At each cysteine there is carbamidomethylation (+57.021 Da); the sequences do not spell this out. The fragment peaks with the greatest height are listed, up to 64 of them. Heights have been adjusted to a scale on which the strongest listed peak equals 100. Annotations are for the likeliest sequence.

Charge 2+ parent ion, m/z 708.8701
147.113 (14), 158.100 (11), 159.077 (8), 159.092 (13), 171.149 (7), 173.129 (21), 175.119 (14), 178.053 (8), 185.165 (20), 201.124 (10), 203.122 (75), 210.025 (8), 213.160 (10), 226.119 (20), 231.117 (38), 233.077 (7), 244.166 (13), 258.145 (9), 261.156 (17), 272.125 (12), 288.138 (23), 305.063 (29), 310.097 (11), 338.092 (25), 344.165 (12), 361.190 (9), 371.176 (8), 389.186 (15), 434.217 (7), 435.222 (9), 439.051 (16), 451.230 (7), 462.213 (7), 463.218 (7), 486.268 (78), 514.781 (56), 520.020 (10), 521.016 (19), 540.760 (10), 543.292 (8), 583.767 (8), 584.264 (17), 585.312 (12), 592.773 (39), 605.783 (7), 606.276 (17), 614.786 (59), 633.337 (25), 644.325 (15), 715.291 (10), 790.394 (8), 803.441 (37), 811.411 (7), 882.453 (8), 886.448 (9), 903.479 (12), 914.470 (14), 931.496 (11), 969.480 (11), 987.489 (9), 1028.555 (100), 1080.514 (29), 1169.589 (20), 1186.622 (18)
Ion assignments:
- y_1, 147.113
- int. GT, 159.077
- a_2, 203.122
- int. PQ, 226.119
- b_2, 231.117
- int. VGT, 258.145
- y_3, 261.156
- b_3, 288.138
- a_4, 361.190
- b_4-H2O, 371.176
- b_4, 389.186
- y_5, 486.268
- y_10++, 514.781
- int. PQGLF, 543.292
- y_6, 633.337
- y_8, 803.441
- y_9-NH3, 914.470
- y_9, 931.496
- y_10, 1028.555
- y_12-NH3, 1169.589
- y_12, 1186.622
Best match: MVGTPQGLFPQGGK
Confidence in the match: confident, 99%
Close rivals: nothing close
Modified residues: none
Formula: C63H101N17O18S
Theoretical neutral mass: 1415.7231 Da
Error: +1.8 ppm
Explained intensity: 50%
Source protein: Chromogranin-A (Chga, P26339)
Taxon: Mus musculus
Measured neutral mass: 1415.726 Da
Residues the ladder does not order: M1-V2, G7-L8, P10-Q11

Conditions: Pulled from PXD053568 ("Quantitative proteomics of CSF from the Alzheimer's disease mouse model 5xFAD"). In terms of species, the sample is from Mus musculus. The sample: material: cerebrospinal fluid. The protein sample was treated with trypsin for digestion. These are HCD spectra acquired on Q Exactive HF.